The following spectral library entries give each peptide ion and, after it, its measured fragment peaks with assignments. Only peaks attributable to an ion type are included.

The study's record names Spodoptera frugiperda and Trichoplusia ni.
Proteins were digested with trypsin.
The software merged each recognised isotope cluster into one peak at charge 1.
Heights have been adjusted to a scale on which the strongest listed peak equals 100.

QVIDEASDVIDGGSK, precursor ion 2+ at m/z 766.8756
1. 129.1018:5.5 y1-H2O
2. 200.1397:63.6 a2
3. 210.1244:12.0 b2-H2O
4. 211.1069:5.8 b2-NH3
5. 228.1355:32.6 b2
6. 245.0775:14.8 int DE
7. 348.1894:39.6 y4
8. 463.2180:27.0 y5
9. 576.2986:24.2 y6
10. 877.4289:50.4 y9
11. 948.4655:44.6 y10
12. 1192.5303:100.0 y12
13. 1305.6230:90.1 y13
Estimated confidence: 0.99

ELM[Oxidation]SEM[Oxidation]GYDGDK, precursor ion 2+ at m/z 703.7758
1. 129.1023:4.6 y1-H2O
2. 147.1126:13.2 y1
3. 215.1394:47.0 a2
4. 225.1214:10.0 b2-H2O
5. 235.0744:6.4 int M[Oxidation]S
6. 243.1346:6.2 b2
7. 319.1610:35.2 y3
8. 326.1725:5.6 b3-CH4SO
9. 364.1180:5.9 int M[Oxidation]SE
10. 372.1593:70.7 b3-H2O
11. 390.1692:4.7 b3
12. 434.1877:25.4 y4
13. 597.2574:6.4 y5
14. 654.2731:57.4 y6
15. 737.3110:25.7 y7-CH4SO
16. 801.3118:44.3 y7
17. 866.3557:11.5 y8-CH4SO
18. 912.3422:6.6 y8-H2O
19. 930.3519:16.4 y8
20. 953.3834:59.8 y9-CH4SO
21. 1017.3831:100.0 y9
22. 1164.4222:21.9 y10
Estimated confidence: 0.99

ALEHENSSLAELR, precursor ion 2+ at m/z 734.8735
1. 157.1333:24.3 a2
2. 175.1194:5.9 y1
3. 239.1142:6.6 int EH-CO
4. 249.0978:8.4 int EH-H2O
5. 267.1085:12.7 int EH
6. 288.2040:13.2 y2
7. 423.2360:7.5 a4
8. 451.2311:6.7 b4
9. 580.2745:7.0 b5
10. 725.8759:9.5 precursor-H2O^2+
11. 775.4296:14.5 y7
12. 889.4732:77.3 y8
13. 1018.5207:100.0 y9
14. 1155.5768:96.2 y10
15. 1284.6207:8.1 y11
Estimated confidence: 0.99